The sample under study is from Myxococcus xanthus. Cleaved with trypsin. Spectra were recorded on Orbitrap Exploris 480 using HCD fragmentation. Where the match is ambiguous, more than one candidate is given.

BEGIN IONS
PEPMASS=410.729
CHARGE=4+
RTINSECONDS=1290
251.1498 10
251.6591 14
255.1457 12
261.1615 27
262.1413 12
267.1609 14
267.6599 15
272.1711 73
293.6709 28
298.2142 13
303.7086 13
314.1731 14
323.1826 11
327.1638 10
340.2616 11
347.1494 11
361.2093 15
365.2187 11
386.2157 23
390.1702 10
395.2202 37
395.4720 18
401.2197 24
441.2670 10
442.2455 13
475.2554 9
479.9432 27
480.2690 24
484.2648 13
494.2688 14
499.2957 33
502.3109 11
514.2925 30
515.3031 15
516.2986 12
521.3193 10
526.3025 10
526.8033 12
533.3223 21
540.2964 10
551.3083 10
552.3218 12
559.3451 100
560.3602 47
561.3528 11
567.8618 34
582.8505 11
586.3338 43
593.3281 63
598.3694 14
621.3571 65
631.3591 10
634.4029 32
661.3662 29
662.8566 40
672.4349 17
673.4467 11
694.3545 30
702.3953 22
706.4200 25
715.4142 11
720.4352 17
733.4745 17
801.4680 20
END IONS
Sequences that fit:
- TTLC[Carbamidomethyl]LHIVAEAQKR - probable
Cleavages seen: 8 of 13
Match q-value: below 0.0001
Measured neutral mass: 1638.887 Da
Residues whose order the peaks leave open: H6-I7, A11-R14
Fragment ions: {"251.6591": "y4^2", "442.2455": "y11^3", "479.9432": "y12^3", "502.3109": "y4", "526.3025": "y9^2", "526.8033": "y9^2+i", "582.8505": "y10^2", "631.3591": "y5", "662.8566": "y11^2", "702.3953": "y6", "801.4680": "y7"}